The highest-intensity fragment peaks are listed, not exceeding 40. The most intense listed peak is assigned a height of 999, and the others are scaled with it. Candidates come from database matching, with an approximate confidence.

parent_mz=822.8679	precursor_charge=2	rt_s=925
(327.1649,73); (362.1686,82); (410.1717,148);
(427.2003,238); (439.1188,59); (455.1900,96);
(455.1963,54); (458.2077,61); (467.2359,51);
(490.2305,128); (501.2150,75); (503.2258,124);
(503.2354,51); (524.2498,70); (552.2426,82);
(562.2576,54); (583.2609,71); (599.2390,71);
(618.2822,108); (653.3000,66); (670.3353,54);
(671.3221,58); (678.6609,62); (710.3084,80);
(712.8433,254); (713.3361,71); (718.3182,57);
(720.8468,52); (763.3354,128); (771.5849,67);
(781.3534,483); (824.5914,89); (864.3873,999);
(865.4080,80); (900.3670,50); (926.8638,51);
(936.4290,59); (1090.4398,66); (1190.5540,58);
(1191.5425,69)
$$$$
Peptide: YGAYPTQPGQGYSQQ
ID confidence: 90%
Next best: none
Modified residues: none
Calculated monoisotopic mass: 1643.7216 Da
Mass error: -0.2 ppm
Matched intensity: 58%
Bond coverage: 6 of 14
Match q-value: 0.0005
Observed mass: 1643.721 Da
Stretches of unproven order: Y1-Y4, P8-G9, Q10-Y12, S13-Q15
Ion assignments:
  362.1686 y3 +SQQ
  710.3084 y6 +QGY
  864.3873 y8 +PG
  1190.5540 y11 +PTQ
  455.1900 b4
  552.2426 b5 +P
  653.3000 b6 +T
  781.3534 b7 +Q
  763.3354 b7-H2O
  427.2003 a4
  524.2498 a5
  327.1649 internal PTQ
  490.2305 internal YPTQ
  503.2258 internal PGQGY

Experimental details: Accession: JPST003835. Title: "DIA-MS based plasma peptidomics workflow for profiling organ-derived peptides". Material from Mus musculus was analysed. Experimental condition: material: kidney; extract: endogenous peptide extract. Data were acquired on peptides that had not been treated with a protease. The instrument in this experiment was timsTOF HT.